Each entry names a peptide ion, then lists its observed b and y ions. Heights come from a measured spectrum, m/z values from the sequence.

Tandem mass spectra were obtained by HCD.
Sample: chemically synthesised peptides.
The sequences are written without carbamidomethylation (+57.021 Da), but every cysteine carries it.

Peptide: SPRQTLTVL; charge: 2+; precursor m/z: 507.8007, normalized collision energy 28
132.102 : 226 <y1>
231.170 : 337 <y2>
285.653 : 24 <b5^2>
332.218 : 30 <y3>
341.193 : 19 <b3>
342.195 : 61 <b6^2>
392.719 : 272 <b7^2>
442.253 : 70 <b8^2>
445.302 : 3 <y4>
469.252 : 21 <b4>
570.299 : 120 <b5>
683.383 : 350 <b6>
784.431 : 999 <b7>
830.509 : 6 <y7>
883.500 : 411 <b8>

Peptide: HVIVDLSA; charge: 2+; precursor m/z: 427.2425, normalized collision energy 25
177.087 : 693 <y2>
237.135 : 216 <b2>
282.661 : 10 <b5^2>
290.171 : 18 <y3>
339.203 : 16 <b6^2>
350.219 : 144 <b3>
382.719 : 87 <b7^2>
449.287 : 120 <b4>
564.314 : 999 <b5>
677.398 : 864 <b6>
764.430 : 79 <b7>

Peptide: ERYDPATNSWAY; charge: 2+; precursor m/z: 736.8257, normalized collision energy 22
182.081 : 282 <y1>
253.118 : 609 <y2>
286.151 : 25 <b2>
439.198 : 138 <y3>
449.214 : 22 <b3>
474.215 : 38 <b8^2>
517.731 : 322 <b9^2>
526.230 : 55 <y4>
564.241 : 314 <b4>
610.770 : 388 <b10^2>
640.273 : 38 <y5>
646.289 : 999 <b11^2>
661.294 : 18 <b5>
732.331 : 206 <b6>
741.320 : 50 <y6>
833.379 : 215 <b7>
909.410 : 151 <y8>
947.422 : 296 <b8>
1034.454 : 662 <b9>
1187.500 : 18 <y10>
1220.533 : 652 <b10>
1291.570 : 240 <b11>

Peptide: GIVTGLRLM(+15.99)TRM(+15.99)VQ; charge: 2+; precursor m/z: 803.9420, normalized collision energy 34
147.076 : 875 <y1>
171.113 : 999 <b2>
246.145 : 266 <y2>
270.181 : 619 <b3>
371.229 : 334 <b4>
393.180 : 54 <y3>
428.250 : 159 <b5>
541.334 : 129 <b6>
549.281 : 333 <y4>
607.856 : 507 <b11^2>
650.329 : 146 <y5>
669.355 : 120 <y11^2>
681.373 : 133 <b12^2>
697.436 : 670 <b7>
810.520 : 138 <b8>
910.448 : 100 <y7>
957.555 : 126 <b9>
1058.603 : 47 <b10>

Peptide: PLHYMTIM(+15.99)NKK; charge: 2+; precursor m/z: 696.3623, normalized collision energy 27
147.113 : 76 <y1>
211.144 : 37 <b2>
348.203 : 241 <b3>
389.251 : 31 <y3>
511.266 : 87 <b4>
522.764 : 33 <y8^2>
536.286 : 43 <y4>
591.294 : 999 <y9^2>
623.310 : 58 <b10^2>
642.307 : 108 <b5>
647.836 : 129 <y10^2>
649.370 : 32 <y5>
743.354 : 35 <b6>
750.418 : 111 <y6>
856.439 : 38 <b7>
881.458 : 218 <y7>
1003.474 : 47 <b8>
1044.522 : 355 <y8>
1181.581 : 68 <y9>

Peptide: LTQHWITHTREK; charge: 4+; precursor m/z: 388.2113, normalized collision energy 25
147.113 : 59 <y1>
215.139 : 44 <b2>
335.685 : 69 <y5^2>
386.209 : 65 <y6^2>
403.216 : 99 <y9^3>
442.751 : 61 <y7^2>
445.902 : 19 <y10^3>
479.585 : 999 <y11^3>
480.257 : 186 <b4>
533.304 : 89 <y4>
535.791 : 242 <y8^2>
604.320 : 451 <y9^2>
670.363 : 60 <y5>
771.411 : 62 <y6>
884.495 : 25 <y7>

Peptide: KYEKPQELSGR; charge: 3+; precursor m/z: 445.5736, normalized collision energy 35
175.119 : 249 <y1>
232.140 : 43 <y2>
292.166 : 24 <b2>
319.172 : 221 <y3>
393.709 : 263 <y7^2>
421.208 : 83 <b3>
432.257 : 259 <y4>
457.756 : 352 <y8^2>
522.278 : 74 <y9^2>
549.303 : 23 <b4>
561.299 : 273 <y5>
603.809 : 356 <y10^2>
689.358 : 92 <y6>
786.410 : 999 <y7>
914.505 : 82 <y8>

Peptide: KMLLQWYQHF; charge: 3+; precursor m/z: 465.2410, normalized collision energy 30
166.086 : 999 <y1>
260.143 : 59 <b2>
297.637 : 138 <y4^2>
303.145 : 988 <y2>
307.688 : 33 <b5^2>
373.227 : 519 <b3>
390.677 : 37 <y5^2>
431.204 : 228 <y3>
486.311 : 599 <b4>
594.267 : 639 <y4>
614.369 : 327 <b5>
780.346 : 517 <y5>
800.449 : 96 <b6>